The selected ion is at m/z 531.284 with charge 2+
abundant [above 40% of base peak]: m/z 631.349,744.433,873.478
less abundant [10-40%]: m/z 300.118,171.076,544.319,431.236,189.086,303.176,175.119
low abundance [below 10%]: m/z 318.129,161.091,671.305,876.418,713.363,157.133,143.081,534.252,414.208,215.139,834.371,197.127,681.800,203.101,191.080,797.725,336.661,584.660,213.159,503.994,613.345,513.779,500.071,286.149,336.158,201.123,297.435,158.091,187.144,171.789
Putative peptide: STEISLQQR - very strong
Modified residues: none
Theoretical neutral mass: 1060.5513 Da
Protein: Nuclear pore complex protein Nup155 (NUP155, O75694)
Position in protein: 1106-1114
Taxon: Homo sapiens
Cleavage: one end was not made by the enzyme
Residues the ladder does not order: S1-T2
Ion assignments:
ion	m/z
y5	631.35
y6	744.43
y7	873.48
b3-18	300.12
b2-18	171.08
y4	544.32
y3	431.24
b2	189.09
y2	303.18
y1	175.12
b3	318.13
a2	161.09
y3-17	414.21
y5-18	613.35
y2-17	286.15
internal IS	201.12
y1-17	158.09

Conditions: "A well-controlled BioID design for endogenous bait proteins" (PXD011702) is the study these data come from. Sample species: Homo sapiens. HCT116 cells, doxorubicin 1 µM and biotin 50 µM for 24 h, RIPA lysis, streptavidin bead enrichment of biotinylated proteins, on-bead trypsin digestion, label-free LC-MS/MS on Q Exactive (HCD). Recorded for this sample: strain: HCT116; material: cells; treatment: doxorubicin and biotin; dose: doxorubicin 1 µM; biotin 50 µM; time: 24 h; medium: McCoy's 5A with dialyzed FBS; extract: streptavidin enrichment of biotinylated proteins. Proteins were subjected to digestion with trypsin. The data come from Q Exactive. Peaks come from MaxQuant's processed lists, in which most multiply charged fragments are given as 1+.